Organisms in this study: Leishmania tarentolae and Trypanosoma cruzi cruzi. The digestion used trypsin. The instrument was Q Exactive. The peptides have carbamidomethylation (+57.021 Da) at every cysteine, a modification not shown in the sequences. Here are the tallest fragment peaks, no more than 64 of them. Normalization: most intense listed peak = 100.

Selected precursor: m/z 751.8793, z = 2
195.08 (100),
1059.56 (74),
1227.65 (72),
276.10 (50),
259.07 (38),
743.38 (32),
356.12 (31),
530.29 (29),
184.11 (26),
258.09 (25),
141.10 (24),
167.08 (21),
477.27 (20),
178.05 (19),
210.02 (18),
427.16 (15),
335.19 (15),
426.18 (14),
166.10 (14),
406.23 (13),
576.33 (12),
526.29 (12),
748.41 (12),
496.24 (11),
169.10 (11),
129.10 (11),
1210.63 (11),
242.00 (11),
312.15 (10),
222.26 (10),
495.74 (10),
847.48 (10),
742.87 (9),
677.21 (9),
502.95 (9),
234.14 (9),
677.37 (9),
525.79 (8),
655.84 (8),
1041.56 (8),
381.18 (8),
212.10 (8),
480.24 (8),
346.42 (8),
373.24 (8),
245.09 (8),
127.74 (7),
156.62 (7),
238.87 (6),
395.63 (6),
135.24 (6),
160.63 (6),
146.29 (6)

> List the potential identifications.
1. QM(ox)PAPDVATVAATSK - secure

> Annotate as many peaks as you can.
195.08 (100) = ?,
1059.56 (74) = y(11),
1227.65 (72) = y(13),
276.10 (50) = b(2),
259.07 (38) = b(2)-NH3,
743.38 (32) = ?,
356.12 (31) = b(3)-NH3,
530.29 (29) = y(11)^2,
184.11 (26) = ?,
258.09 (25) = b(2)-H2O,
141.10 (24) = internal-PA-CO,
167.08 (21) = ?,
477.27 (20) = y(5),
178.05 (19) = ?,
210.02 (18) = ?,
427.16 (15) = b(4)-NH3,
335.19 (15) = y(3),
426.18 (14) = b(4)-H2O,
166.10 (14) = ?,
406.23 (13) = y(4),
576.33 (12) = y(6),
526.29 (12) = ?,
748.41 (12) = y(8),
496.24 (11) = ?,
169.10 (11) = internal-PA,
129.10 (11) = y(1)-H2O,
1210.63 (11) = y(13)-NH3,
242.00 (11) = ?,
312.15 (10) = internal-PDV,
222.26 (10) = ?,
495.74 (10) = ?,
847.48 (10) = y(9),
742.87 (9) = precursor-H2O^2,
677.21 (9) = ?,
502.95 (9) = ?,
234.14 (9) = y(2),
677.37 (9) = y(7),
525.79 (8) = ?,
655.84 (8) = ?,
1041.56 (8) = y(11)-H2O,
381.18 (8) = internal-PAPD,
212.10 (8) = b(2)-CH4SO,
480.24 (8) = internal-PAPDV,
346.42 (8) = ?,
373.24 (8) = ?,
245.09 (8) = internal-M(ox)P,
127.74 (7) = ?,
156.62 (7) = ?,
238.87 (6) = ?,
395.63 (6) = ?,
135.24 (6) = ?,
160.63 (6) = ?,
146.29 (6) = ?

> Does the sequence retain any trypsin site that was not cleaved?
Count: 0.